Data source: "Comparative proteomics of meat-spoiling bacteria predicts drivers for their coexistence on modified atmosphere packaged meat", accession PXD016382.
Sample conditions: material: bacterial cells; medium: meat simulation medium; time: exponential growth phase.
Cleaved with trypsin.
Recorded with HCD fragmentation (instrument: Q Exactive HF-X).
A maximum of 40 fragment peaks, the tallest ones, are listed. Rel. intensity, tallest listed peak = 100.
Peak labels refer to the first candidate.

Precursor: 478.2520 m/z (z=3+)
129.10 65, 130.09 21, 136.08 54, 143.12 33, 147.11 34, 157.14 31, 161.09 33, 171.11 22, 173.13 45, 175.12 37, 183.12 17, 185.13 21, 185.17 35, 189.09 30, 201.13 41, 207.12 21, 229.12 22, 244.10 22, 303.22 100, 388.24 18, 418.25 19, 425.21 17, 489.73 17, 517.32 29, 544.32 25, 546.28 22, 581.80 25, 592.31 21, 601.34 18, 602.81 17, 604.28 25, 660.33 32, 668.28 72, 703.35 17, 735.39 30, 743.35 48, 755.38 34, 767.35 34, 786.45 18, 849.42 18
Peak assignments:
175.12	y1
201.13	a2
229.12	b2
303.22	y2
418.25	y3
517.32	y4
602.81	y9++
660.33	y10++
735.39	y5
Match: LDNQQVW[Dioxidation]VDKR
Certainty: 90%
Chemical formula: C61H97N19O21; Calculated mass: 1431.7106 Da; Precursor mass error: +16.4 ppm; Organism: Leuconostoc gelidum; Observed mass: 1431.734 Da; Stretches of unproven order: N3-V6